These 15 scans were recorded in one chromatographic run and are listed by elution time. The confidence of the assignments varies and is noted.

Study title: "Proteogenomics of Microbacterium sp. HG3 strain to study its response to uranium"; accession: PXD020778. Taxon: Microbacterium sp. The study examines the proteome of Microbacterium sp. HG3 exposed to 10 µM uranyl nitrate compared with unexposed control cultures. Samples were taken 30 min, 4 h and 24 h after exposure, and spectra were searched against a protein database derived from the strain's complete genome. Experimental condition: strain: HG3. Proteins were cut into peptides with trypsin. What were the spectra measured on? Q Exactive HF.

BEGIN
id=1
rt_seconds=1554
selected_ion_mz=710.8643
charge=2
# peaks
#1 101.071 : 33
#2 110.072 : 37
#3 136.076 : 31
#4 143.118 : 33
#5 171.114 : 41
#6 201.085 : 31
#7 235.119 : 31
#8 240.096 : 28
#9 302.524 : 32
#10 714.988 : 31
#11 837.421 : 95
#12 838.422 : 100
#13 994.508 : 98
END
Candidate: LGAFLDGYSPPQR - 60%
Peak assignments:
- 171.114: b_2
- 837.421: b_8
- 143.118: a_2
- 101.071: imm Q
- 136.076: imm Y
- 838.422: b_8 isotope

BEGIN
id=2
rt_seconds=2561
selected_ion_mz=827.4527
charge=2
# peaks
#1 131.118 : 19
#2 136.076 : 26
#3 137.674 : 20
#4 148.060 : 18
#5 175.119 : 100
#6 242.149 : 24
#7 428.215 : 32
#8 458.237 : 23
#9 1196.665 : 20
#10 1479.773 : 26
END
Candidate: LQDAIISGELRPGER - 90%
Peak assignments:
- 175.119: y_1
- 458.237: y_4
- 242.149: b_2
- 428.215: b_4
- 1196.665: b_11
- 1479.773: b_14

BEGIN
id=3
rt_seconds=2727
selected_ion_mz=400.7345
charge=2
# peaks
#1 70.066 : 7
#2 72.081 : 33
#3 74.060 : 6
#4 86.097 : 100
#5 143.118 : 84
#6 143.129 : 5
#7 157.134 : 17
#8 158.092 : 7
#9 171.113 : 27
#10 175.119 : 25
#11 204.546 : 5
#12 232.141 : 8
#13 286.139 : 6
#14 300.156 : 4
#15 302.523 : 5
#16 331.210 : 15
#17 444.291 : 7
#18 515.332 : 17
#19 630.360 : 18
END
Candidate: GLDALVGR - 99%
Peak assignments:
- 175.119: y_1
- 232.141: y_2
- 331.210: y_3
- 444.291: y_4
- 515.332: y_5
- 630.360: y_6
- 171.113: b_2
- 286.139: b_3
- 158.092: y_1-NH3
- 143.118: a_2
- 300.156: int. LDA
- 72.081: imm V
- 86.097: imm L/I

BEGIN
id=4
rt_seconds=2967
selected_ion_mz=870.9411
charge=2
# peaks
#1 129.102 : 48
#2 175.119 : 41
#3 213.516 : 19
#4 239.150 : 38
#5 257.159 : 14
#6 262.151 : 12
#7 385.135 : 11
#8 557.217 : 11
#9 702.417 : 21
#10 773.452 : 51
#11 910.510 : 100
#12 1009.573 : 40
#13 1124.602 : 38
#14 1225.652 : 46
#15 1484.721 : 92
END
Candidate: EGTDLTDVHASIVVER - 90%
Peak assignments:
- 175.119: y_1
- 702.417: y_6
- 773.452: y_7
- 910.510: y_8
- 1009.573: y_9
- 1124.602: y_10
- 1225.652: y_11
- 385.135: b_4-H2O

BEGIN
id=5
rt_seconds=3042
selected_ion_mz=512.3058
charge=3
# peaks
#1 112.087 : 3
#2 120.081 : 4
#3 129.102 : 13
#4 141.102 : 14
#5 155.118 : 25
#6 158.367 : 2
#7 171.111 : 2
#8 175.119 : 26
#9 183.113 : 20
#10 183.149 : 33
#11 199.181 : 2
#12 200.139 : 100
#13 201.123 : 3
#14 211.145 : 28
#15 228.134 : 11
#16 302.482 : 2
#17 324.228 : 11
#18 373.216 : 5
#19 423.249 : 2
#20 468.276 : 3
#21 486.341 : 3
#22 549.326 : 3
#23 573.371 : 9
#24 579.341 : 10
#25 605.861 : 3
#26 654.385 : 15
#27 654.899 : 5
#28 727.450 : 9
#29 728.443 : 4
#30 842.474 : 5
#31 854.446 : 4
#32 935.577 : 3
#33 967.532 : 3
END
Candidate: NIPLIIVNREPTR - 90%
Peak assignments:
- 175.119: y_1
- 373.216: y_3
- 549.326: y_9++
- 605.861: y_10++
- 654.385: y_11++
- 228.134: b_2
- 854.446: y_7-NH3
- 967.532: y_8-NH3
- 200.139: a_2
- 183.149: int. IP-CO
- 211.145: int. IP
- 324.228: int. IPL
- 112.087: imm R-NH3

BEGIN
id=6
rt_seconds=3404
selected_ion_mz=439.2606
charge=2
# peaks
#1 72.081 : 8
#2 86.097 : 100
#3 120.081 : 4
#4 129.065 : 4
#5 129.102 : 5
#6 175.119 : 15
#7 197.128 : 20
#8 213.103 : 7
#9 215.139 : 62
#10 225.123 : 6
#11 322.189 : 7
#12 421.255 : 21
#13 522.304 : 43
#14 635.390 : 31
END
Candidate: EIITVFR - 95%
Peak assignments:
- 175.119: y_1
- 322.189: y_2
- 421.255: y_3
- 522.304: y_4
- 635.390: y_5
- 225.123: b_2-H2O
- 215.139: a_2
- 72.081: imm V
- 86.097: imm L/I
- 120.081: imm F

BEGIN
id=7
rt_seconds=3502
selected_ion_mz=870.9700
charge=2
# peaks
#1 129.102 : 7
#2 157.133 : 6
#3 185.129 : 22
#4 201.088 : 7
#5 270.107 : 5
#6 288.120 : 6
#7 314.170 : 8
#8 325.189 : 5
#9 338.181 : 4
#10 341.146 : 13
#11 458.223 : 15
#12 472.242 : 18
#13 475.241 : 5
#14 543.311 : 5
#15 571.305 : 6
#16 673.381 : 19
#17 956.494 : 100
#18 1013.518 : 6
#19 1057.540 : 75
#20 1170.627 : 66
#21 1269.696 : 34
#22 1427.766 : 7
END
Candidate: IAESAVLTPADVVHYR - 99%
Peak assignments:
- 338.181: y_2
- 475.241: y_3
- 673.381: y_5
- 956.494: y_8
- 1057.540: y_9
- 1170.627: y_10
- 1269.696: y_11
- 1427.766: y_13
- 185.129: b_2
- 314.170: b_3
- 472.242: b_5
- 571.305: b_6
- 458.223: y_3-NH3
- 157.133: a_2
- 543.311: a_6
- 201.088: int. AE
- 270.107: int. AES-H2O
- 288.120: int. AES

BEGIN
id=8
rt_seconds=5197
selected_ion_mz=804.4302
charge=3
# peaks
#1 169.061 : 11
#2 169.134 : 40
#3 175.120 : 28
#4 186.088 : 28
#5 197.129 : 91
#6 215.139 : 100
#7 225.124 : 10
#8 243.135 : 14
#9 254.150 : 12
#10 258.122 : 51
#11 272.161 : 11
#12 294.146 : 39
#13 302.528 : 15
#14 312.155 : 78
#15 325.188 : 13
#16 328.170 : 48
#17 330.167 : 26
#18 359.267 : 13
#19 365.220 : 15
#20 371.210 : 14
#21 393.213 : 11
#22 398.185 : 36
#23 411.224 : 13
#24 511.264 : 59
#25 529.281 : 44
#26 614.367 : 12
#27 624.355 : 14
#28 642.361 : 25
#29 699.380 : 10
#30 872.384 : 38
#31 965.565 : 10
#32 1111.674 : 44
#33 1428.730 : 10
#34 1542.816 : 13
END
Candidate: EISVPVMLNDSDPEGDKIILVK - 90%
Peak assignments:
- 359.267: y_3
- 1111.674: y_10
- 1542.816: y_14
- 243.135: b_2
- 330.167: b_3
- 225.124: b_2-H2O
- 312.155: b_3-H2O
- 411.224: b_4-H2O
- 215.139: a_2
- 328.170: int. PVM

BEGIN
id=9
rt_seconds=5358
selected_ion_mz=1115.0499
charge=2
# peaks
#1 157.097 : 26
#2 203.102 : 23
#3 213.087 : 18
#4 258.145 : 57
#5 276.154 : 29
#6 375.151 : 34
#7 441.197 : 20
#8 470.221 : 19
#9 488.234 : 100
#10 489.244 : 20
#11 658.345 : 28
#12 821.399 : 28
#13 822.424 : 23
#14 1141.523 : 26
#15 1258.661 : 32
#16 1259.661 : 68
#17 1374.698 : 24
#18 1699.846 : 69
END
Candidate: GVTTGDPDIDPNLLYGLPDEK - 90%
Peak assignments:
- 276.154: y_2
- 488.234: y_4
- 658.345: y_6
- 821.399: y_7
- 1258.661: y_11
- 157.097: b_2
- 258.145: b_3
- 470.221: y_4-H2O
- 203.102: int. TT
- 213.087: int. DP
- 375.151: int. TTGD
- 441.197: int. DPDI

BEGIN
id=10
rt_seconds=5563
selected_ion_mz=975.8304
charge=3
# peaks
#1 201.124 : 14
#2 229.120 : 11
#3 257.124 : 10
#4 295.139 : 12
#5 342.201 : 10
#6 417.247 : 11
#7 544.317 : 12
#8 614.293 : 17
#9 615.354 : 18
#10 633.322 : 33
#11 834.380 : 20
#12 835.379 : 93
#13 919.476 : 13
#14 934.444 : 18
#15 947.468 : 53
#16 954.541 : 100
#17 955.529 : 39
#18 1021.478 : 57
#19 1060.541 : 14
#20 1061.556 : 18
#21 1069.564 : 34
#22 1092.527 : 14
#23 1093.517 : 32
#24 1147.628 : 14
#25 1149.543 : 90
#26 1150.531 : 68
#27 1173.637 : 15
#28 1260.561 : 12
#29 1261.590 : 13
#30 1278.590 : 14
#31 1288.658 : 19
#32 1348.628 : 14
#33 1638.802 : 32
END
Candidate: EVWQLHLGAIDTLTAQGASVSDSEIER - 90%
Peak assignments:
- 417.247: y_3
- 633.322: y_5
- 835.379: y_7
- 934.444: y_8
- 1021.478: y_9
- 1092.527: y_10
- 1149.543: y_11
- 1348.628: y_13
- 229.120: b_2
- 1147.628: b_10
- 1260.561: y_12-NH3
- 201.124: a_2
- 257.124: int. AQG
Further peaks fit a co-eluting peptide: HYAEIYGILLDPSQEQDPEIAQQLR, 3+, precursor 976.16. Ions: b_5 614.293, b_7 834.380, b_8 947.468, y_8 954.541, y_9 1069.564, b_10 1173.637, b_11 1288.658, y_14 1638.802

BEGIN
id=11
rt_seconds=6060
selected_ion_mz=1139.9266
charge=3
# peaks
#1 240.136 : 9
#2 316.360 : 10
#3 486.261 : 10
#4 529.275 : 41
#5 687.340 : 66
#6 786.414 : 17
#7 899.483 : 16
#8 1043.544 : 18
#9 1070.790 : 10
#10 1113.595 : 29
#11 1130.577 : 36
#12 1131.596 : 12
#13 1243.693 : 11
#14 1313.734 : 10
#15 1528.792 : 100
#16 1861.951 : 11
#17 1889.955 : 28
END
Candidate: VSAVDGDRVTISLGSFDGLPSTLSGSLVGTPEGAR - 60%
Peak assignments:
- 529.275: y_5
- 687.340: y_7
- 786.414: y_8
- 899.483: y_9
- 1043.544: y_11
- 1130.577: y_12
- 1528.792: y_16
- 1113.595: b_11
- 1889.955: b_19
- 240.136: b_3-H2O
- 1861.951: a_19

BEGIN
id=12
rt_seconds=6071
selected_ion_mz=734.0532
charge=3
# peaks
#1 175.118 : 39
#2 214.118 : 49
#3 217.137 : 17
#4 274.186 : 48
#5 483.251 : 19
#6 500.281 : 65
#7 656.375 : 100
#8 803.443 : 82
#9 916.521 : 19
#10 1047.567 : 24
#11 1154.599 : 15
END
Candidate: AAAVEAAEAGVGGVMLFGVPEVR - 90%
Peak assignments:
- 175.118: y_1
- 274.186: y_2
- 500.281: y_4
- 656.375: y_6
- 803.443: y_7
- 916.521: y_8
- 1047.567: y_9
- 214.118: b_3
- 483.251: y_4-NH3

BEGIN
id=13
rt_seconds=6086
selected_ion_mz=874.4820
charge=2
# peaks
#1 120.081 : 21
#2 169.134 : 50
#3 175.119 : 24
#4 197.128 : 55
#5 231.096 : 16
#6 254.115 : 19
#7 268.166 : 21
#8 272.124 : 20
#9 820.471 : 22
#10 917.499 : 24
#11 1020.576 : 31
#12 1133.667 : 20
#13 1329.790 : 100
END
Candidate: STTEPVLSISGLAVAFR - 90%
Peak assignments:
- 175.119: y_1
- 820.471: y_8
- 1020.576: y_10
- 1133.667: y_11
- 1329.790: y_13
- 272.124: b_3-H2O
- 169.134: int. PV-CO
- 197.128: int. PV
- 231.096: int. TE
- 120.081: imm F

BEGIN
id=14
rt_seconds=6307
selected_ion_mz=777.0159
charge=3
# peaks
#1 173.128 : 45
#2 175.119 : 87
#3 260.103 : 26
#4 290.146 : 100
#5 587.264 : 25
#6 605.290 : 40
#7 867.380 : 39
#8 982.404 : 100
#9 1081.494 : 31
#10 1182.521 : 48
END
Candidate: QDEIGTPFC[Carbamidomethyl]VTVDFDSLDDR - 90%
Peak assignments:
- 175.119: y_1
- 290.146: y_2
- 605.290: y_5
- 867.380: y_7
- 982.404: y_8
- 1081.494: y_9
- 1182.521: y_10

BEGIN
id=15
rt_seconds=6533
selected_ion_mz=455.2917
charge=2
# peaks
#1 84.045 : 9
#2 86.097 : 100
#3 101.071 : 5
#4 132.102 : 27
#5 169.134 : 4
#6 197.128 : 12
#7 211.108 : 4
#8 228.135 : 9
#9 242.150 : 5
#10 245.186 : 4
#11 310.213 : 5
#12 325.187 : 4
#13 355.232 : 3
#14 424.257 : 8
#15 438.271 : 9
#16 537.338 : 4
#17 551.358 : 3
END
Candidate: INPVLQLI - 99%
Peak assignments:
- 132.102: y_1
- 245.186: y_2
- 228.135: b_2
- 325.187: b_3
- 424.257: b_4
- 537.338: b_5
- 355.232: y_3-H2O
- 211.108: b_2-NH3
- 169.134: int. PV-CO
- 197.128: int. PV
- 242.150: int. LQ
- 310.213: int. PVL
- 438.271: int. PVLQ
- 551.358: int. PVLQL
- 84.045: imm Q-NH3
- 86.097: imm L/I
- 101.071: imm Q